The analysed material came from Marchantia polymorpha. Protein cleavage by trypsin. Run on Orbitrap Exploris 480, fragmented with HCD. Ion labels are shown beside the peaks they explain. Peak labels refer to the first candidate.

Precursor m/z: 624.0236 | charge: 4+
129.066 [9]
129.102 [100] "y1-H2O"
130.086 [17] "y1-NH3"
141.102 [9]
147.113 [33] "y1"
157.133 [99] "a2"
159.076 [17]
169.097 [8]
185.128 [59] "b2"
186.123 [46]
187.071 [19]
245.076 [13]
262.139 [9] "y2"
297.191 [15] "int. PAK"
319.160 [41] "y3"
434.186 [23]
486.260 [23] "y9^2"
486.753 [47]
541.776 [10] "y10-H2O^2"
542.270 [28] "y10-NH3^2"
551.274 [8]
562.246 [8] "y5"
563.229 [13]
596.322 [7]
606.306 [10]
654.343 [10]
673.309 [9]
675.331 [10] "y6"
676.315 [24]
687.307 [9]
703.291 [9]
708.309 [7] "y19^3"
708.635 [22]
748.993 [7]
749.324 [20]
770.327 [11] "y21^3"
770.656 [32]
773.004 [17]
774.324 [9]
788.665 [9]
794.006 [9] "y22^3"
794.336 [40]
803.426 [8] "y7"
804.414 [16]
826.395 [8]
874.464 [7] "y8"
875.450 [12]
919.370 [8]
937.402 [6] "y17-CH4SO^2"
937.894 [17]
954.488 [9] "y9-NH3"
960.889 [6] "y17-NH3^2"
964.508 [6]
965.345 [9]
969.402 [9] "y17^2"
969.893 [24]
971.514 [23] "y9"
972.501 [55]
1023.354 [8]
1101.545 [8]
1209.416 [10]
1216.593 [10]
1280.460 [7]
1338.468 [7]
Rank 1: IAGEGKTDDM(+15.99)DEDEPAKLENGDK, probability 0.90
Mods: oxidation on M10
Calculated mass: 2492.0861 Da
Precursor mass error: -8.3 ppm
Bond coverage: 12 of 22
Protein: Nucleolar protein 56 (AXG93_2415s1090, A0A176VUP9)
Residues: 474-496
Species: Marchantia polymorpha